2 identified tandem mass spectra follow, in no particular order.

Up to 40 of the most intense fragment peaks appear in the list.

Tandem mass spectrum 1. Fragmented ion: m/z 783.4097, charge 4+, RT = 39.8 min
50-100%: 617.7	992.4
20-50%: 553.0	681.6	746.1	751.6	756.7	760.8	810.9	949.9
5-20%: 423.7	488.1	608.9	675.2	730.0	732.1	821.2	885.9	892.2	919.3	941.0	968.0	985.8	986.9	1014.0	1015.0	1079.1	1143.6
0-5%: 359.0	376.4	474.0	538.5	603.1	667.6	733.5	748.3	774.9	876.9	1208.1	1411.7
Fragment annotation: y1 +K[+229.1629] (376.4), y2 +K[+229.1629] (733.5), y7^2 (617.7), y8^2 +D (675.2), y9^2 +Y (756.7), y10^2 +E (821.2), y11^2 +E (885.9), y14^2 +EEE (1079.1), y16^2 +EE (1208.1), b2^2 +[+229.1629]-K[+229.1629]E (359.0), b4^2 +EE (488.1), b7^2 +EEE (681.6), b8^2 +E (746.1), b10^2 +EY (892.2), b12^2 +DE (1014.0), b17^3 (919.3), y3^2 or b3^2 (423.7), y12^2 or b11^2 (949.9)
Shortlist:
#1 [+229.1629]-K[+229.1629]EEEEEEEEYDEGSNLK[+229.1629]K[+229.1629] (99%)
PTMs: a TMT 6/10/11-plex tag on the N-terminus, a TMT 6/10/11-plex tag on K1, a TMT 6/10/11-plex tag on K17 and a TMT 6/10/11-plex tag on K18
Error: +2.7 ppm
Bonds covered: 10 of 17
Protein's organism: Homo sapiens
Neutral mass: 3129.610 Da

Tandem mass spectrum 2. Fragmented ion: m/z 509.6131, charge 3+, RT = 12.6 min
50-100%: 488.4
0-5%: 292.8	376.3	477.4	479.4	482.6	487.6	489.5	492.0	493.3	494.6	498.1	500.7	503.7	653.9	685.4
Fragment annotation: y2-17 (488.4), y2-17+i (489.5)
Shortlist:
#1 [+229.1629]-M[+15.9949]RDLSSSEK[+229.1629] (90%)
PTMs: a TMT 6/10/11-plex tag on the N-terminus, oxidation on M1 and a TMT 6/10/11-plex tag on K9
Error: -0.1 ppm
Bonds covered: 0 of 8
Protein's organism: Homo sapiens
Neutral mass: 1525.817 Da

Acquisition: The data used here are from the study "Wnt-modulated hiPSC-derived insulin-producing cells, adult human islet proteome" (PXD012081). Sample source (organism): Homo sapiens. Conditions of this sample: run type: fraction series; material: hiPSC-derived pancreatic endocrine cells and adult pancreatic islets (mixed in TMT pool); extract: basic pH reversed-phase peptide fraction. Digestion of the proteins employed trypsin. Tandem mass spectra were obtained on Orbitrap Fusion by means of CID fragmentation. MS2 resolution: low (0.5 m/z tolerance).